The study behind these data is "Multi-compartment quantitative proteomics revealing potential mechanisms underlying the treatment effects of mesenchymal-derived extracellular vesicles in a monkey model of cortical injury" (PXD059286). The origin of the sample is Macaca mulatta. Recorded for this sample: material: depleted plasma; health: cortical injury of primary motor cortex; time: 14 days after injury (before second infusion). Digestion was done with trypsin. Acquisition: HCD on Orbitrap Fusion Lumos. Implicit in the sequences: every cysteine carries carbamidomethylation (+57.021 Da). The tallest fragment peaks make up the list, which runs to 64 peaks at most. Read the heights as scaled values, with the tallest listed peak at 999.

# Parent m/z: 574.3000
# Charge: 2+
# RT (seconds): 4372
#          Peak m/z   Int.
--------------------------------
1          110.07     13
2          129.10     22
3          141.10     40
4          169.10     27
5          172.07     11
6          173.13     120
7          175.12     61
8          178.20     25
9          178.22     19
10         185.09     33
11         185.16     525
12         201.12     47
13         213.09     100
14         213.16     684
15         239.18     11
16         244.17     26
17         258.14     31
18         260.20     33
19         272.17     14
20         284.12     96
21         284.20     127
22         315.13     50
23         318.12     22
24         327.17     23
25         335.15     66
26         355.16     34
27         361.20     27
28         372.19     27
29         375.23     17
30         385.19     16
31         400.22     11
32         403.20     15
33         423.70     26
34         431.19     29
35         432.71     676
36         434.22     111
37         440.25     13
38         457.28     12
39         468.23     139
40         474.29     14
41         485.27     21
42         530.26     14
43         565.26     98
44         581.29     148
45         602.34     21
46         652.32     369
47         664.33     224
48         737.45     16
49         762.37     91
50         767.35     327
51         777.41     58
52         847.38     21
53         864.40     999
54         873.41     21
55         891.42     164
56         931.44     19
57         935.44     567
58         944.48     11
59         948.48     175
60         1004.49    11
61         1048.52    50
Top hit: VLAPDAFVCR, probability 99%
Precursor mass error: -0.1 ppm
Matched intensity: 78%
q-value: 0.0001
Peak labels: 864.40: y7; 213.16: b2; 432.71: y7^2; 935.44: y8; 185.16: a2; 652.32: y5; 767.35: y6; 581.29: y4; 468.23: y8^2; 284.20: b3; 434.22: y3; 213.09: internal PD; 284.12: internal APD; 335.15: y2; 175.12: y1; 1048.52: y9; 141.10: internal AP-CO; 355.16: internal APDA; 185.09: internal PD-CO; 431.19: internal PDAF; 169.10: internal AP; 423.70: y7-H2O^2; 318.12: y2-NH3; 847.38: y7-NH3; 530.26: internal PDAFV
Probable second peptide in the scan: SLGNIVMVCR, charge 2, m/z 574.80; its peaks: 201.12: b2; 258.14: b3; 372.19: b4; 485.27: b5; 565.26: y4; 664.33: y5; 777.41: y6; 948.48: y8